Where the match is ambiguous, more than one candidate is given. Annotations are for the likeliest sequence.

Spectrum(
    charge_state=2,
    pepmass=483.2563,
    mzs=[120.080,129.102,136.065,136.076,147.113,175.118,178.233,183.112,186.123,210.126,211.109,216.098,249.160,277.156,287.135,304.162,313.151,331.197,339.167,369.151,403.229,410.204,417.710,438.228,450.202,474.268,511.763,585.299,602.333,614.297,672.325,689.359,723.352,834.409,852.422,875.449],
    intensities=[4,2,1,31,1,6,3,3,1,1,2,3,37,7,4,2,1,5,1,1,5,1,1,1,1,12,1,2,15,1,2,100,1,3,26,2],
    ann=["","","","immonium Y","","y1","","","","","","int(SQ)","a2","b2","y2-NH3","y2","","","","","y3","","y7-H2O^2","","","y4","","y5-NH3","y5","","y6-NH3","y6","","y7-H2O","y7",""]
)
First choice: LYSQAVER [almost certain, 99%]
Elemental formula: C42H68N12O14
Theoretical neutral mass: 964.4978 Da
Share of listed intensity explained: 88%
Backbone bonds with an ion: 7 of 7
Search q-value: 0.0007
Source protein: Ribonuclease P protein subunit p30 (LOC113500773, A0A7E5WBA4)
Protein's organism: Trichoplusia ni
Observed mass: 964.498 Da

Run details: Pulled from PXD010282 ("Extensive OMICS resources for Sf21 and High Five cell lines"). The study's record names Spodoptera frugiperda and Trichoplusia ni. Sample details: strain: High Five; material: cells; extract: tryptic peptides, high pH reversed-phase prefractionated; method: MaxQuant Andromeda peak list, HCD FTMS. The peptides come from proteins digested with trypsin. The software merged each recognised isotope cluster into one peak at charge 1.